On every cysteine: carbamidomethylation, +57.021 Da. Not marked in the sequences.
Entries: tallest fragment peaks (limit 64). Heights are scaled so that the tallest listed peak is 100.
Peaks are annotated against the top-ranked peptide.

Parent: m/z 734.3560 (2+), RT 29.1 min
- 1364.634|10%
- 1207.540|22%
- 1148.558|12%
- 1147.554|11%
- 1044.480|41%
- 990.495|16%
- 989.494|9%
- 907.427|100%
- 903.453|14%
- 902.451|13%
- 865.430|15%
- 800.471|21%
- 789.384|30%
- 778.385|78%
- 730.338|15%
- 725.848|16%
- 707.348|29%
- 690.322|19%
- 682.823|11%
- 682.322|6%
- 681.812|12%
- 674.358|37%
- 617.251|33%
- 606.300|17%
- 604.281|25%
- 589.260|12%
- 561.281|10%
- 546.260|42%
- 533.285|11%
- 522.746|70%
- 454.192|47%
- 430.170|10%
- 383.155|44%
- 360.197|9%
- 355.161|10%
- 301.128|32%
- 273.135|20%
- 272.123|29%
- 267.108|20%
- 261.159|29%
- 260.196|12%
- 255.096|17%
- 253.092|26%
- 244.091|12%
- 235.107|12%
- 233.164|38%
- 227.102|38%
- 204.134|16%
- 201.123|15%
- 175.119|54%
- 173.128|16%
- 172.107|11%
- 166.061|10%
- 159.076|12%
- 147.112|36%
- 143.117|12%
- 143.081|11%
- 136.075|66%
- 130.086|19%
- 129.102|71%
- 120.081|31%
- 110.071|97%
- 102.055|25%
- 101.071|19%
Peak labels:
immonium E: 102.055
immonium H: 110.071
immonium F: 120.081
immonium Y: 136.075
y1: 175.119
a2: 233.164
b2: 261.159
HE internal: 267.108
YH-CO internal: 273.135
YH internal: 301.128
YHE internal: 430.170
y9^2: 522.746
a4: 533.285
b4: 561.281
y10^2: 604.281
y5: 606.300
b5: 690.322
y6: 707.348
y7: 778.385
y8: 907.427
y9: 1044.480
y10: 1207.540
Call: LFYHEATSCIAR
Probability correct: 0.99
Modifications: only the fixed ones; Formula: C65H98N18O19S; Mass error: -0.1 ppm; Explained intensity: 50%; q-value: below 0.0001; Protein match: Uncharacterized protein (PHATRDRAFT_43302, B7FRT1); Organism: Phaeodactylum tricornutum; Neutral mass: 1466.697 Da; Stretches of unproven order: L1-F2, S8-A11

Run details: The sample was sourced from Phaeodactylum tricornutum. Sample details: material: cells. Protease for the digest: trypsin. Instrument of acquisition: Q Exactive Plus.